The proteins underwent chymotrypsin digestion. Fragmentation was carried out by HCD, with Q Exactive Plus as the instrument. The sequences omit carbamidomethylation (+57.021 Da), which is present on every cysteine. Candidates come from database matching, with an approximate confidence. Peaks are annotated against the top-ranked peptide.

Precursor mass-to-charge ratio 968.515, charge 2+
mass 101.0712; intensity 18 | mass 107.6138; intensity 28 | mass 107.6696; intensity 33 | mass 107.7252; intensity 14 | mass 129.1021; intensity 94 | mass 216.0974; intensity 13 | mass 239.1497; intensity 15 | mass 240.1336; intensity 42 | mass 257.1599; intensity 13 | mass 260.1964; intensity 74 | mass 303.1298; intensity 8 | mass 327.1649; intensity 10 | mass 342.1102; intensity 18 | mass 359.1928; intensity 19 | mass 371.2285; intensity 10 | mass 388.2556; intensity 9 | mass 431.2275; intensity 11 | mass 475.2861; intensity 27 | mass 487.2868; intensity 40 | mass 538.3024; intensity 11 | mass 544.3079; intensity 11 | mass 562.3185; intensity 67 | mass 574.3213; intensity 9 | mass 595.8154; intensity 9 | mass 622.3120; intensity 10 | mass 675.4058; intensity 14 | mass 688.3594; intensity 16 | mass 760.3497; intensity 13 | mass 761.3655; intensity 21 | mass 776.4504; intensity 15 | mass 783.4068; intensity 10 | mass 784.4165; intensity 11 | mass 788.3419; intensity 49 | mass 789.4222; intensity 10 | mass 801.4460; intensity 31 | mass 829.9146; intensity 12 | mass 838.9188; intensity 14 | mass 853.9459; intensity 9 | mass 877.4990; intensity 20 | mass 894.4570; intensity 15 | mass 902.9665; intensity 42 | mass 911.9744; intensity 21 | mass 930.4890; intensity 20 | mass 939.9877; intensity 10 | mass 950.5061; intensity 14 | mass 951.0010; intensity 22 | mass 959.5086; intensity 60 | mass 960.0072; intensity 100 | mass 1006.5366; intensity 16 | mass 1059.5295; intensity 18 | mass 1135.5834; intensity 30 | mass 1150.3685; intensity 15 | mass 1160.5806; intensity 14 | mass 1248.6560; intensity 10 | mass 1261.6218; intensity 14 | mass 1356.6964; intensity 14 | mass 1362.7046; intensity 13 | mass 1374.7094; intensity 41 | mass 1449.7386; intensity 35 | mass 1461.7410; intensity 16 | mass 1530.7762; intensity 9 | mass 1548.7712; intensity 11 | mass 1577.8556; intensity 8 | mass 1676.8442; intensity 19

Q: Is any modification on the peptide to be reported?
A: Negative.

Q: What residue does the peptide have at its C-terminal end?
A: Leucine or isoleucine (L/I)

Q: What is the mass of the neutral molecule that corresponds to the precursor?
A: It comes to 1935.015 Da, via (m/z − 1.00728) × 2.

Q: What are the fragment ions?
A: precursor-NH3^2 at 960.0072 | y2 at 260.1964 | y5 at 562.3185 | precursor-H2O^2 at 959.5086 | b16^2 at 902.9665 | b12 at 1374.7094 | b4 at 487.2868 | y13 at 1449.7386 | b7 at 801.4460 | y10 at 1135.5834 | y4 at 475.2861 | b8 at 930.4890 | y8 at 877.4990 | b3 at 359.1928 | b15 at 1676.8442 | b9 at 1059.5295 | imm. Q at 101.0712 | y9 at 1006.5366 | b13 at 1461.7410 | b6 at 688.3594 | b16-NH3^2 at 894.4570 | y7 at 776.4504 | b11 at 1261.6218 | y6 at 675.4058 | b15^2 at 838.9188 | b10 at 1160.5806 | b12-H2O at 1356.6964 | int. QK at 257.1599 | int. SQ at 216.0974 | y12 at 1362.7046 | b15-H2O^2 at 829.9146 | b14 at 1548.7712 | y5-H2O at 544.3079 | int. SSQK at 431.2275 | b7-NH3 at 784.4165 | b11-H2O^2 at 622.3120 | y11 at 1248.6560 | y14^2 at 789.4222 | y3-NH3 at 371.2285 | y3 at 388.2556 | y15^2 at 853.9459 | b14-H2O at 1530.7762 | b5 at 574.3213 | int. SSQ at 303.1298

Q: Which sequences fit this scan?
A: KTEKSNIEETTISSQKI
How sure: 99%

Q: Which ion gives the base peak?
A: It is precursor-NH3^2 at m/z 960.0072: the whole peptide after loss of ammonia.